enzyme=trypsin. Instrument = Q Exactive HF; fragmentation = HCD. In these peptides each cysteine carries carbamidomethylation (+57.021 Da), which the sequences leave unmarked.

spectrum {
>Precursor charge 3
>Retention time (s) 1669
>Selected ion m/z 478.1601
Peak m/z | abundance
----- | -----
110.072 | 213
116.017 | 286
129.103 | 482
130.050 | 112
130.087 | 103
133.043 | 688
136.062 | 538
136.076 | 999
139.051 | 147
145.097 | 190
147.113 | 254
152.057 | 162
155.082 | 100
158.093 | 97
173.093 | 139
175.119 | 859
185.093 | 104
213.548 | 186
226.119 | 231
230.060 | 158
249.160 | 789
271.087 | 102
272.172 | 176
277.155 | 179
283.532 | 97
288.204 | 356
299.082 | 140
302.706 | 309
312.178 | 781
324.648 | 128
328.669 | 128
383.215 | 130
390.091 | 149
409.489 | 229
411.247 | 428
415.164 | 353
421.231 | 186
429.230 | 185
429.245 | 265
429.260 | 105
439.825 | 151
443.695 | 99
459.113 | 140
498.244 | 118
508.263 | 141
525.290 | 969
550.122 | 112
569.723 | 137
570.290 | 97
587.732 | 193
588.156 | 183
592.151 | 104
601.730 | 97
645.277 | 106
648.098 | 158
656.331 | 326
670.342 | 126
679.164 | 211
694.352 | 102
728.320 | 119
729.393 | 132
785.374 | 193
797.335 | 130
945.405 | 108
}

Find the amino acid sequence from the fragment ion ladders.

The 3+ precursor ion, m/z 478.1601, has neutral mass 1431.458 Da.

y ions, from the C-terminus, starting at water plus a proton (19.018):
y1 175.119: +156.101 = R
y2 312.178: +137.059 = H
y3 411.247: +99.069 = V
y4 525.290: +114.043 = N
y5 656.331: +131.041 = M
y6 785.374: +129.043 = E
y7 945.405: +160.031 = C(+57.02)
From the final y ion to the whole peptide (MH+): 487.06 = an open gap

What the steps support is [487.06 Da]CEMNVHR; they leave the rest open.

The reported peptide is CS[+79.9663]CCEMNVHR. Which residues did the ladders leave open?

The gap of 487.06 is C[+57.0215]S[+79.9663]C[+57.0215], calculated 487.060.
The whole peptide comes to 1431.455 Da, against 1431.458 measured.

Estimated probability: 99%
Peak assignments: immonium H 110.072 | a1 133.043 | y1-NH3 158.093 | y1 175.119 | b2-H3PO4 230.060 | y2 312.178 | y5^2+ 328.669 | b3-H3PO4 390.091 | y3 411.247 | y4-NH3 508.263 | y4 525.290 | b4-H3PO4 550.122 | y9-H3PO4^2+ 587.732 | b4 648.098 | y5 656.331 | b5-H3PO4 679.164 | y6 785.374 | y7 945.405